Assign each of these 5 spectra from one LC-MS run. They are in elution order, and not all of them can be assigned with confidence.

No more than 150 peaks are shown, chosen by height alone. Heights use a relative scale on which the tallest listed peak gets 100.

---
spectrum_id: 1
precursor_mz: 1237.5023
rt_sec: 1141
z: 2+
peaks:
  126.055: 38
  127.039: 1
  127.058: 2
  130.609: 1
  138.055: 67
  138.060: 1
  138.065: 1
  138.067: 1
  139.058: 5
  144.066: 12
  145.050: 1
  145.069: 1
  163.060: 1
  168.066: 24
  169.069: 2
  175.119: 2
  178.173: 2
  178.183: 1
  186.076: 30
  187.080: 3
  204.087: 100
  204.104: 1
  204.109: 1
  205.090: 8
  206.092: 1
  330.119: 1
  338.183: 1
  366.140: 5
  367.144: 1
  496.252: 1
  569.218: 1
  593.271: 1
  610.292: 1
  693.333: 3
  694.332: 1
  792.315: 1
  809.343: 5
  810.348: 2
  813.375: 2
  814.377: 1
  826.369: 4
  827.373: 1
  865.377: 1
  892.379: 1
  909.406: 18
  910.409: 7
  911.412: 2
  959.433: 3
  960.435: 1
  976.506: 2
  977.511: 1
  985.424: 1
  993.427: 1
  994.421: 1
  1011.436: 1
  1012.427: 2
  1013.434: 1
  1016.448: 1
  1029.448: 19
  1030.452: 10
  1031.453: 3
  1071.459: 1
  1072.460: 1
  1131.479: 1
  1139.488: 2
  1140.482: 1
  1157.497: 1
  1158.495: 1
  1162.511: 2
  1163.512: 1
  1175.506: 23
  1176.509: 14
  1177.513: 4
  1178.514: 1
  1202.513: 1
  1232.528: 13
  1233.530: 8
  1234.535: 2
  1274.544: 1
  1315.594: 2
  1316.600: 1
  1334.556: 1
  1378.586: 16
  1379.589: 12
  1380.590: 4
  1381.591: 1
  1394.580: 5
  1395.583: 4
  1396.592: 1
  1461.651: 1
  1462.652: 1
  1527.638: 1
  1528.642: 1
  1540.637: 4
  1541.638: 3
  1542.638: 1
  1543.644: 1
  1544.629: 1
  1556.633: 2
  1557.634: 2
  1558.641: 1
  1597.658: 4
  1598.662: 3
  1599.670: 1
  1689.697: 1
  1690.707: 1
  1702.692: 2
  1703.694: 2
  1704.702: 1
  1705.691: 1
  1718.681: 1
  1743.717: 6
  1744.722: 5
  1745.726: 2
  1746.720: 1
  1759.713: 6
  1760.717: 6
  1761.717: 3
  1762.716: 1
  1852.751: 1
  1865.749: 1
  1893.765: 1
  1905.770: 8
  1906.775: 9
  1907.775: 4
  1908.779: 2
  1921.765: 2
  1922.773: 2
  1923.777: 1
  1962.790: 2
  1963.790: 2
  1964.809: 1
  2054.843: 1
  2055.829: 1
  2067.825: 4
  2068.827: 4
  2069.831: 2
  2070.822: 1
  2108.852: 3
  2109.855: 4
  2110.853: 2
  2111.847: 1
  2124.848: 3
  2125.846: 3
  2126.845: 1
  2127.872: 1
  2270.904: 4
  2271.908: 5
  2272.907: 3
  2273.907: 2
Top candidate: TDN(+1647.61)GTYR
ID confidence: 90%
Lower-ranked matches: none
PTMs: an N-glycan of composition HexNAc5Hex3Fuc1 on N3
Theoretical neutral mass: 2472.9749 Da
Annotated peaks:
m/z 175.119: y(1)
m/z 496.252: y(4)
m/z 138.055: HexNAc fragment
m/z 144.066: HexNAc fragment
m/z 168.066: HexNAc-2H2O
m/z 186.076: HexNAc-H2O
m/z 204.087: HexNAc
m/z 366.140: HexHexNAc
m/z 826.369: Y0
m/z 1029.448: Y1
m/z 1175.506: Y1+Fuc
m/z 1232.528: Y2
m/z 1378.586: Y2+Fuc
m/z 1394.580: Y3
m/z 1556.633: Y4
m/z 145.069: HexNAc fragment 13C
m/z 169.069: HexNAc-2H2O 13C
m/z 187.080: HexNAc-H2O 13C
m/z 205.090: HexNAc 13C
m/z 206.092: HexNAc 13C2
m/z 367.144: HexHexNAc 13C
m/z 827.373: Y0 13C
m/z 1030.452: Y1 13C
m/z 1031.453: Y1 13C2
m/z 1176.509: Y1+Fuc 13C
m/z 1177.513: Y1+Fuc 13C2
m/z 1178.514: Y1+Fuc 13C3
m/z 1233.530: Y2 13C
m/z 1234.535: Y2 13C2
m/z 1379.589: Y2+Fuc 13C
m/z 1380.590: Y2+Fuc 13C2
m/z 1381.591: Y2+Fuc 13C3
m/z 1395.583: Y3 13C
m/z 1396.592: Y3 13C2
m/z 1557.634: Y4 13C
m/z 1558.641: Y4 13C2

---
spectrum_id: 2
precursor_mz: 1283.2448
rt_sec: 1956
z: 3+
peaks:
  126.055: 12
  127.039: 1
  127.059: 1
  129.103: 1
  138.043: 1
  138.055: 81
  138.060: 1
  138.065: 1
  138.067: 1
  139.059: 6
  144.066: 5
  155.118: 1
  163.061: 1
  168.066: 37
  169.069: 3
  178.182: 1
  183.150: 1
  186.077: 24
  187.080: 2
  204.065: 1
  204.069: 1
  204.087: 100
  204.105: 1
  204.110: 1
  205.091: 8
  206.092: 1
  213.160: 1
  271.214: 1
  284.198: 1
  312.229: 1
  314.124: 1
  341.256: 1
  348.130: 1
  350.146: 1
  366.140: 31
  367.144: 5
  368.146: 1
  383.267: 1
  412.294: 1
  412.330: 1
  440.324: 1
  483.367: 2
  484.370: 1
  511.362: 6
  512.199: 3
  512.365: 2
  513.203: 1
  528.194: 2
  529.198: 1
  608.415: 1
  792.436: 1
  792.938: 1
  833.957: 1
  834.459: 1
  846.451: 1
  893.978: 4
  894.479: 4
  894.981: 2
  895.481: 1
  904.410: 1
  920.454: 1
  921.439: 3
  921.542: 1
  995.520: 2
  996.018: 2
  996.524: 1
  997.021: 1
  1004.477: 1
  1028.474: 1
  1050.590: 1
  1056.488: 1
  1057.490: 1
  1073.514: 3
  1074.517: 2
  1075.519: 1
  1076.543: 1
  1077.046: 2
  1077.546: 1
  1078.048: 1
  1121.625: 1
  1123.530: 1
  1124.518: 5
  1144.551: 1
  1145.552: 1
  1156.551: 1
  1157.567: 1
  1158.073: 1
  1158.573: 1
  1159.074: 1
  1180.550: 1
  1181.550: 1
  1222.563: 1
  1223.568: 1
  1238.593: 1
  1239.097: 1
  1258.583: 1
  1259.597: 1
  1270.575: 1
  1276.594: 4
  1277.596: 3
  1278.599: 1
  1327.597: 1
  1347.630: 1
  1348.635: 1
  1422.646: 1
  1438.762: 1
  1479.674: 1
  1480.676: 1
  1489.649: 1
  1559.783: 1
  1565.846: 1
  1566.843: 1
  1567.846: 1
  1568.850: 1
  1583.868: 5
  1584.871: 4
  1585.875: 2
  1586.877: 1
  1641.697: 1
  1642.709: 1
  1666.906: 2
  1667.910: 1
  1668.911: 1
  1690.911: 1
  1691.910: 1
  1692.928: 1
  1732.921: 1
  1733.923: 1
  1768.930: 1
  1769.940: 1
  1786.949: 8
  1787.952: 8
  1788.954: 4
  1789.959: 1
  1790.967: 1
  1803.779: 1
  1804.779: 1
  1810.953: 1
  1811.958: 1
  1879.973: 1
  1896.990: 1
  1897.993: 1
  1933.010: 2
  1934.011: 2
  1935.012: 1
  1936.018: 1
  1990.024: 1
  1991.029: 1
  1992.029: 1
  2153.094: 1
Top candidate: not identified

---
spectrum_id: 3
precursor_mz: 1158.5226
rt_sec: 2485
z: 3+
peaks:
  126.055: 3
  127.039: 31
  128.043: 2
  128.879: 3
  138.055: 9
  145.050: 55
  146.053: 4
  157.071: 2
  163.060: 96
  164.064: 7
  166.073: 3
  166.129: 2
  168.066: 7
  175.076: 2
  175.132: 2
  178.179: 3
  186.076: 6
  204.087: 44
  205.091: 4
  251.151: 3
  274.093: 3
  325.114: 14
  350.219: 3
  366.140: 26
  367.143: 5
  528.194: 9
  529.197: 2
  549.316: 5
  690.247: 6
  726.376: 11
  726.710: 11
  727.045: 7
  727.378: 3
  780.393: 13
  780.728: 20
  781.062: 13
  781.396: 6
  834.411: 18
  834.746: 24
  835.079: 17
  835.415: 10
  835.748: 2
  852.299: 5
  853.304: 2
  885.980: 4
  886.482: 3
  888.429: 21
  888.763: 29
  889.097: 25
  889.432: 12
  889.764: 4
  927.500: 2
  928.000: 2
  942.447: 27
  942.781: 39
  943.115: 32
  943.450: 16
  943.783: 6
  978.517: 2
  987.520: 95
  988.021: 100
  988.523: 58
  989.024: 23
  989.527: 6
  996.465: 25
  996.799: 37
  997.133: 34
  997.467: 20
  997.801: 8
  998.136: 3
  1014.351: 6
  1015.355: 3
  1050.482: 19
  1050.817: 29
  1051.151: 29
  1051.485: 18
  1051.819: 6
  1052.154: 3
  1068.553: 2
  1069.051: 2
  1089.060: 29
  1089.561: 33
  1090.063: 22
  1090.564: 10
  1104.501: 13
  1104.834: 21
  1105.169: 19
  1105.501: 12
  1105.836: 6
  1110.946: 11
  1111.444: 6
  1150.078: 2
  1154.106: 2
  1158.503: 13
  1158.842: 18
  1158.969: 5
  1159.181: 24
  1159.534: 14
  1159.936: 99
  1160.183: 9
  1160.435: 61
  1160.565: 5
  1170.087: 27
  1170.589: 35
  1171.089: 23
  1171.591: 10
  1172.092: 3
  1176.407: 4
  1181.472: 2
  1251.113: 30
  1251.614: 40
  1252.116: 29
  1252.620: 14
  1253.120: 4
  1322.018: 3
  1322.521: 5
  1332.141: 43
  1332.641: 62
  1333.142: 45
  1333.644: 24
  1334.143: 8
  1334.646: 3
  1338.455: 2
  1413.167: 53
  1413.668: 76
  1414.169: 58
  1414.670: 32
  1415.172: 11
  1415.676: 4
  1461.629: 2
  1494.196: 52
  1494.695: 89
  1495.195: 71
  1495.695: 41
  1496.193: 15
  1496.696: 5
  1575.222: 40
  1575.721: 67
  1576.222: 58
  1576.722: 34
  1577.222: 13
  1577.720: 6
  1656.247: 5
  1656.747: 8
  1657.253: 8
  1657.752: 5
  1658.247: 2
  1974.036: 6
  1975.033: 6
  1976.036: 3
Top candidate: LHVAQPEN(+1702.58)DSHVALLK
ID confidence: 90%
Lower-ranked matches: none
PTMs: an N-glycan of composition HexNAc2Hex8 on N8
Theoretical neutral mass: 3472.5238 Da
Protein match: GPI inositol-deacylase (Pgap1, Q3UUQ7)
Annotated peaks:
m/z 251.151: b(2)
m/z 350.219: b(3)
m/z 549.316: b(5)
m/z 978.517: y(9)-H2O
m/z 138.055: HexNAc fragment
m/z 168.066: HexNAc-2H2O
m/z 186.076: HexNAc-H2O
m/z 204.087: HexNAc
m/z 366.140: HexHexNAc
m/z 528.194: Hex2HexNAc
m/z 726.376: Y2+++
m/z 780.393: Y3+++
m/z 834.411: Y4+++
m/z 885.980: Y0++
m/z 888.429: Y5+++
m/z 987.520: Y1++
m/z 1089.060: Y2++
m/z 1170.087: Y3++
m/z 1251.113: Y4++
m/z 1332.141: Y5++
m/z 1974.036: Y1
m/z 205.091: HexNAc 13C
m/z 367.143: HexHexNAc 13C
m/z 529.197: Hex2HexNAc 13C
m/z 726.710: Y2+++ 13C
m/z 727.045: Y2+++ 13C2
m/z 727.378: Y2+++ 13C3
m/z 780.728: Y3+++ 13C
m/z 781.062: Y3+++ 13C2
m/z 781.396: Y3+++ 13C3
m/z 834.746: Y4+++ 13C
m/z 835.079: Y4+++ 13C2
m/z 835.415: Y4+++ 13C3
m/z 886.482: Y0++ 13C
m/z 888.763: Y5+++ 13C
m/z 889.097: Y5+++ 13C2
m/z 889.432: Y5+++ 13C3
m/z 988.021: Y1++ 13C
m/z 988.523: Y1++ 13C2
m/z 989.024: Y1++ 13C3
m/z 1089.561: Y2++ 13C
m/z 1090.063: Y2++ 13C2
m/z 1090.564: Y2++ 13C3
m/z 1170.589: Y3++ 13C
m/z 1171.089: Y3++ 13C2
m/z 1171.591: Y3++ 13C3
m/z 1251.614: Y4++ 13C
m/z 1252.116: Y4++ 13C2
m/z 1252.620: Y4++ 13C3
m/z 1332.641: Y5++ 13C
m/z 1333.142: Y5++ 13C2
m/z 1333.644: Y5++ 13C3
m/z 1975.033: Y1 13C
m/z 1976.036: Y1 13C2

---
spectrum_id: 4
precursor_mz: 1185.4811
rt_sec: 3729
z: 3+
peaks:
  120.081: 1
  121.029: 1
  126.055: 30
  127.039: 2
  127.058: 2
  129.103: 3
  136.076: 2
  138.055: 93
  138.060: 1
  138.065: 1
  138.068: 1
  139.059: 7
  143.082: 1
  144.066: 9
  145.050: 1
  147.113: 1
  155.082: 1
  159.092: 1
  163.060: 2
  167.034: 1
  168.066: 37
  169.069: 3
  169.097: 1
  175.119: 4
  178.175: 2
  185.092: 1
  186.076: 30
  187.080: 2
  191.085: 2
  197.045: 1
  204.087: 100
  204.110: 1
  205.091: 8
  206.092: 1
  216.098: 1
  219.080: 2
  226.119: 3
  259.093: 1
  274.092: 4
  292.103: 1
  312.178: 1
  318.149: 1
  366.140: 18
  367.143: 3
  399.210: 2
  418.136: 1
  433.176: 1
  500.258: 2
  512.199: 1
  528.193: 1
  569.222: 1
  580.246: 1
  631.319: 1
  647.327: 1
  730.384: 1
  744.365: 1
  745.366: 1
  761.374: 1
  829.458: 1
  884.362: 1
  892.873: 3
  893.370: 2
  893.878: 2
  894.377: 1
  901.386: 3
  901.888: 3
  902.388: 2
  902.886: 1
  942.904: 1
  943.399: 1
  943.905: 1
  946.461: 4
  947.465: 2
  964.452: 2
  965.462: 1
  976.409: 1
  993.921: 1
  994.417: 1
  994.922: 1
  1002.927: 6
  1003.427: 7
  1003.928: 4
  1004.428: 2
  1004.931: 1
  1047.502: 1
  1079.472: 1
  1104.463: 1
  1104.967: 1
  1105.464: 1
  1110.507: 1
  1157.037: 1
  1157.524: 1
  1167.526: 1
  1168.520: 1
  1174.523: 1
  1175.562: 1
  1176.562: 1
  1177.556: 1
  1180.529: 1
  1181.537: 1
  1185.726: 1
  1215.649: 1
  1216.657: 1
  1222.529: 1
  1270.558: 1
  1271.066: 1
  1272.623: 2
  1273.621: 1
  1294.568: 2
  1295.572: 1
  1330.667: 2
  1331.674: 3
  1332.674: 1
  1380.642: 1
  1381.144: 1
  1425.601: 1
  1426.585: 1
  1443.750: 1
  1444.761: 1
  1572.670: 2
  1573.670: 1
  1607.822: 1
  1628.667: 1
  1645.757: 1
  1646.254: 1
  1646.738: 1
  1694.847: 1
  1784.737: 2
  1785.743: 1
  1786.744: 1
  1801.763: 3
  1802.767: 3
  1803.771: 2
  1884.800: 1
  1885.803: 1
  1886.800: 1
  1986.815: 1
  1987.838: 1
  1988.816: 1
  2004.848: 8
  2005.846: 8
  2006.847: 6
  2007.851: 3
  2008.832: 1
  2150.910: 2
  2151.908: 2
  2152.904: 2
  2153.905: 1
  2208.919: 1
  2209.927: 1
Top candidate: SMVDFMNTDNFTSHR plus an N-glycan near 1753 Da; its composition is open
ID confidence: 90%
Lower-ranked matches: none
Annotated peaks:
m/z 175.119: y(1)
m/z 312.178: y(2)
m/z 399.210: y(3)
m/z 500.258: y(4)
m/z 647.327: y(5)
m/z 219.080: b(2)
m/z 433.176: b(4)
m/z 580.246: b(5)
m/z 191.085: a(2)
m/z 138.055: HexNAc fragment
m/z 144.066: HexNAc fragment
m/z 168.066: HexNAc-2H2O
m/z 186.076: HexNAc-H2O
m/z 204.087: HexNAc
m/z 366.140: HexHexNAc
m/z 901.386: Y0++
m/z 1002.927: Y1++
m/z 1801.763: Y0
m/z 2004.848: Y1
m/z 2150.910: Y1+Fuc
m/z 216.098: internal NT
m/z 120.081: Imm-F
m/z 169.069: HexNAc-2H2O 13C
m/z 187.080: HexNAc-H2O 13C
m/z 205.091: HexNAc 13C
m/z 206.092: HexNAc 13C2
m/z 367.143: HexHexNAc 13C
m/z 901.888: Y0++ 13C
m/z 902.388: Y0++ 13C2
m/z 902.886: Y0++ 13C3
m/z 1003.427: Y1++ 13C
m/z 1003.928: Y1++ 13C2
m/z 1004.428: Y1++ 13C3
m/z 1802.767: Y0 13C
m/z 1803.771: Y0 13C2
m/z 2005.846: Y1 13C
m/z 2006.847: Y1 13C2
m/z 2007.851: Y1 13C3
m/z 2151.908: Y1+Fuc 13C
m/z 2152.904: Y1+Fuc 13C2
m/z 2153.905: Y1+Fuc 13C3

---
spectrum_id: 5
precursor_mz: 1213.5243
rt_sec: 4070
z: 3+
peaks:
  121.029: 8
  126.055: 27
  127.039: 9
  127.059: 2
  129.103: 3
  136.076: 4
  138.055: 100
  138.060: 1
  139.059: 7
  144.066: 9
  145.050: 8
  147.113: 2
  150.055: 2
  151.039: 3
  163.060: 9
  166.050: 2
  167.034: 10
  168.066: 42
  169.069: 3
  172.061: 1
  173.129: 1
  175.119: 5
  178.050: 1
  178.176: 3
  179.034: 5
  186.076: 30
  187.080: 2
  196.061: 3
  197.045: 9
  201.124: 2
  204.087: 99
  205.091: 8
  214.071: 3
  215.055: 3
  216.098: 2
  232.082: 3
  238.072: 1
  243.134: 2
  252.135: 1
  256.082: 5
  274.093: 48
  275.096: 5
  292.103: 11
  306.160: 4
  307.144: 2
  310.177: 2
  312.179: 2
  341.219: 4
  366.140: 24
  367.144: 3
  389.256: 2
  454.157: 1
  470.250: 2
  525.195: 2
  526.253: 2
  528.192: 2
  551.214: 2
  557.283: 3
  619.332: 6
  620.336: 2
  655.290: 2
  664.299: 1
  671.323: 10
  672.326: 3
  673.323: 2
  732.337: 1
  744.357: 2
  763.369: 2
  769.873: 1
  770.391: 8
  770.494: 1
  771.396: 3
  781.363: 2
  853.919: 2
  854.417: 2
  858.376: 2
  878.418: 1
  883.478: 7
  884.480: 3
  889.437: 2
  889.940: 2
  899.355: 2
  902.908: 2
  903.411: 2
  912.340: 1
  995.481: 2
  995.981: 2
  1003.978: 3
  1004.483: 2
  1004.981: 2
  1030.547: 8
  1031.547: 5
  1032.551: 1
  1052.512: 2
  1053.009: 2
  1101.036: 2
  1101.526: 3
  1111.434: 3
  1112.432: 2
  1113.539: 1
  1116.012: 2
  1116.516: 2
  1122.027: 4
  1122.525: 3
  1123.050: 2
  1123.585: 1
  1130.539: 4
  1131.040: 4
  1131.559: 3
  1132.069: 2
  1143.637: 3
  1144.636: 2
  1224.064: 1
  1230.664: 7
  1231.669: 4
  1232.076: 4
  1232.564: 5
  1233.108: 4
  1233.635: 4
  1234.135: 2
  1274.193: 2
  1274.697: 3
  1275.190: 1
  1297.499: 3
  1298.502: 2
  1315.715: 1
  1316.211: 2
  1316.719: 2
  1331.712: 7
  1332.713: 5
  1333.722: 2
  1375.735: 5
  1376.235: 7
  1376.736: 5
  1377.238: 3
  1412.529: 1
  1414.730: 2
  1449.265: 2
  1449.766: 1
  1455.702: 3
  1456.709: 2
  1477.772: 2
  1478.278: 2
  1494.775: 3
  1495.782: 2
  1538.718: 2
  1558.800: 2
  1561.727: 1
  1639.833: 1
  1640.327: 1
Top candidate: NTDGTYNYTSLFLVNSSAHR with an N-glycan of about 1378 Da, composition not settled
ID confidence: 90%
Lower-ranked matches: none
Annotated peaks:
m/z 175.119: y(1)
m/z 312.179: y(2)
m/z 470.250: y(4)
m/z 557.283: y(5)
m/z 671.323: y(6)
m/z 770.391: y(7)
m/z 883.478: y(8)
m/z 1030.547: y(9)
m/z 1143.637: y(10)
m/z 1230.664: y(11)
m/z 1331.712: y(12)
m/z 1494.775: y(13)
m/z 216.098: b(2)
m/z 138.055: HexNAc fragment
m/z 144.066: HexNAc fragment
m/z 168.066: HexNAc-2H2O
m/z 186.076: HexNAc-H2O
m/z 204.087: HexNAc
m/z 366.140: HexHexNAc
m/z 528.192: Hex2HexNAc
m/z 1130.539: Y0++
m/z 1232.076: Y1++
m/z 173.129: internal SL-CO
m/z 201.124: internal SL
m/z 136.076: Imm-Y
m/z 139.059: HexNAc fragment 13C
m/z 169.069: HexNAc-2H2O 13C
m/z 187.080: HexNAc-H2O 13C
m/z 205.091: HexNAc 13C
m/z 367.144: HexHexNAc 13C
m/z 672.326: y(6) 13C
m/z 771.396: y(7) 13C
m/z 884.480: y(8) 13C
m/z 1031.547: y(9) 13C
m/z 1032.551: y(9) 13C2
m/z 1131.040: Y0++ 13C
m/z 1144.636: y(10) 13C
m/z 1231.669: y(11) 13C
m/z 1332.713: y(12) 13C
m/z 1333.722: y(12) 13C2
m/z 1495.782: y(13) 13C

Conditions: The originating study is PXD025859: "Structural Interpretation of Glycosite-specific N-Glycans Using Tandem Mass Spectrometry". Cleavage enzyme: trypsin. These are HCD spectra acquired on Orbitrap Fusion Lumos.